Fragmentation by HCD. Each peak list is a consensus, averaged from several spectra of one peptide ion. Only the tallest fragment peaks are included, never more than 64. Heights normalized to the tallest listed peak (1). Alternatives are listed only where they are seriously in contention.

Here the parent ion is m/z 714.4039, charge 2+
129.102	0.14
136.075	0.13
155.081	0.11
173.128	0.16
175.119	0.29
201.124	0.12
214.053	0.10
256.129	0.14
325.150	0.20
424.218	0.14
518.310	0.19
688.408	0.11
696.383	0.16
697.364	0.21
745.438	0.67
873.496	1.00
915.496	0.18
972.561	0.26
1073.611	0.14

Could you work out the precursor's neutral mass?
It is 1426.793 Da, since (m/z − 1.00728) × 2 gives that value.

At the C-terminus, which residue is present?
Residue: arginine (R).

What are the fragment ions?
ion	m/z
int(GP)	155.08
a2	173.13
y1	175.12
b2	201.12
int(GPT)	256.13
y4	518.31
y6	688.41
y7	745.44
y8	873.50
y9	972.56
y10	1073.61

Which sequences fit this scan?
ISGPTVQGGLPVFR (prob. 99%)

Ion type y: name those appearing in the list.
y1, y4, y6, y7, y8, y9 and y10.